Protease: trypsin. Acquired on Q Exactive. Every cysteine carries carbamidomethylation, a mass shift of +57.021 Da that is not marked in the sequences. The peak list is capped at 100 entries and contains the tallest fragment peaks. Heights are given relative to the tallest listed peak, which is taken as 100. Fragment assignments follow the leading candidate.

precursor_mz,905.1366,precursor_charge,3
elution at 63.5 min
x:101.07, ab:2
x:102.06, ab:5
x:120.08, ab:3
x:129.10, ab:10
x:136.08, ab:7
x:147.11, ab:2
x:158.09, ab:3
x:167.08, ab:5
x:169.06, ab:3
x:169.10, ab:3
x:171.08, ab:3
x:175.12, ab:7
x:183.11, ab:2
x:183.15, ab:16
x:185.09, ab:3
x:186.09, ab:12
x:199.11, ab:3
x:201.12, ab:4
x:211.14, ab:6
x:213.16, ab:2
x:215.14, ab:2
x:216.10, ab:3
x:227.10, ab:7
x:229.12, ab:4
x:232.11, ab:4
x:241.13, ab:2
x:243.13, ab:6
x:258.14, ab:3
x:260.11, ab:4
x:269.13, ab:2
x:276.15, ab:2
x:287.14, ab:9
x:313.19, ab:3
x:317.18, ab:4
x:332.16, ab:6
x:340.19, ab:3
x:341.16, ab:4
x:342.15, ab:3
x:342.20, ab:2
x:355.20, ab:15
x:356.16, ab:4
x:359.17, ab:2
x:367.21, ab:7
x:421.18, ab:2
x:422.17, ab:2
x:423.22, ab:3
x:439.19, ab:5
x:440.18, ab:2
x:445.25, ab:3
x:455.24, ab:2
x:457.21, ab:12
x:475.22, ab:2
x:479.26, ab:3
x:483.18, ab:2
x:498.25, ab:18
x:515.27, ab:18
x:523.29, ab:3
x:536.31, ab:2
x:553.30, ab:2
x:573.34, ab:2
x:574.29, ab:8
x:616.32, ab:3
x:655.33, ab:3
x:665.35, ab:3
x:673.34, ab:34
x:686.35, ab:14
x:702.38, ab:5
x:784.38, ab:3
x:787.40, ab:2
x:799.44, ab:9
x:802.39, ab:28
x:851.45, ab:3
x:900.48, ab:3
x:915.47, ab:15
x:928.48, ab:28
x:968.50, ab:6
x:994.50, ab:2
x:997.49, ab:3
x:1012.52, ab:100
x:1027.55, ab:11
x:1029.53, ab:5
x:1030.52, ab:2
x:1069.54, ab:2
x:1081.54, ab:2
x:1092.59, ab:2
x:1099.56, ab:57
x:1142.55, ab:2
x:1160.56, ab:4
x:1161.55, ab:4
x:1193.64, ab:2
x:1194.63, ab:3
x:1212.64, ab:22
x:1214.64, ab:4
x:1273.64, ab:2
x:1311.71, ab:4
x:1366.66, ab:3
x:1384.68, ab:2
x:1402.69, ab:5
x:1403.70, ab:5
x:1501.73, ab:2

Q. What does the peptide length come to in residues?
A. A total of 25 residues.

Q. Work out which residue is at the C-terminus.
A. Arginine (R)

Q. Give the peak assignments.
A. y1 175.12; y4 515.27; y5 616.32; y6 673.34; y7 802.39; y8 915.47; y9 1012.52; y10 1099.56; y11 1212.64; y12 1311.71; b2 186.09; b3 287.14; b5 475.22; b10 997.49; b11 1160.56; b12 1273.64; b13 1402.69; y4-NH3 498.25; y6-H2O 655.33; y7-H2O 784.38; y9-H2O 994.50; y10-H2O 1081.54; y11-H2O 1194.63; b2-NH3 169.06; b3-H2O 269.13; b4-H2O 356.16; b5-H2O 457.21; b11-H2O 1142.55; b13-H2O 1384.68; a2 158.09; SP-H2O internal 167.08; PA internal 169.10; LS-H2O internal 183.11; PI-CO internal 183.15; SP internal 185.09; TP internal 199.11; LS internal 201.12; PI internal 211.14; VL internal 213.16; LE-CO internal 215.14; NT internal 216.10; PE internal 227.10; EV internal 229.12; LE internal 243.13; EK internal 258.14; PAY internal 332.16; PIE internal 340.19; PGW internal 341.16; LEV internal 342.20; PEK internal 355.20; PAYL internal 445.25; PEKPA internal 523.29; PAYLE internal 574.29; PEKPAY internal 686.35; Imm-E 102.06; Imm-Y 136.08; b13 13C 1403.70

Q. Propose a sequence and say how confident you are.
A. ANTSTPEKPAYLEVLSPIEGTPGWR
Confidence in the match: confident
Close rivals: none close

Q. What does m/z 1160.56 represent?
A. The ion observed at m/z 1160.56 is b11. It represents the first 11 residues (ANTSTPEKPAY), charge 1+.